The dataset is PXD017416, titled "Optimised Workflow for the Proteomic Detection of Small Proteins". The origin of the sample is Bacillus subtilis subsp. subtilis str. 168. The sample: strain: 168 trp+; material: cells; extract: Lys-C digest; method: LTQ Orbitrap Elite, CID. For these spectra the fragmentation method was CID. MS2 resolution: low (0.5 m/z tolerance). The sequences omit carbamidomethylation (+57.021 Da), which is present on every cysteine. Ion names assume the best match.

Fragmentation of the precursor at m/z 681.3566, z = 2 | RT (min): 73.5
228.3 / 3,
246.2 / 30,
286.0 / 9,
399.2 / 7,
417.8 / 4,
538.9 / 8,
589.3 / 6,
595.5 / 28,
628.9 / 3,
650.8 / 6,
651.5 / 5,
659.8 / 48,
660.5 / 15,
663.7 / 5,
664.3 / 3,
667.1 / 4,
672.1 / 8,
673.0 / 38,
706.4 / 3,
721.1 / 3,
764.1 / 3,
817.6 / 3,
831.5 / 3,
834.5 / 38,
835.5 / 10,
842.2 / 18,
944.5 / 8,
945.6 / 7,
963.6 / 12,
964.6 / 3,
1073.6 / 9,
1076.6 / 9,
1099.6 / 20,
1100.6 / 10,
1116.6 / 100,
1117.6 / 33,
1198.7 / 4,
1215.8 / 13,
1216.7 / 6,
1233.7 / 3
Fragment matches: 246.2 (y2 +VK), 834.5 (y7), 417.8 (y7^2+), 963.6 (y8 +E), 1076.6 (y9 +L), 538.9 (y9^2+), 595.5 (y10^2+ +I), 286.0 (b2 +(+43.01)-EI), 399.2 (b3 +L), 1116.6 (b9), 1215.8 (b10 +V), 228.3 (y2-H2O), 817.6 (y7-NH3), 1099.6 (b9-NH3), 1198.7 (b10-NH3), 672.1 (prec-H2O^2+), 835.5 (y7 13C), 964.6 (y8 13C), 1100.6 (b9-NH3 13C), 1117.6 (b9 13C), 1216.7 (b10 13C)
Top hit: (+43.01)-EILEPRGYDVK
ID confidence: 0.90
Modifications: carbamylation on the N-terminus
Calculated mass: 1360.6987 Da
Error: -0.0 ppm
Backbone bonds with an ion: 6 of 10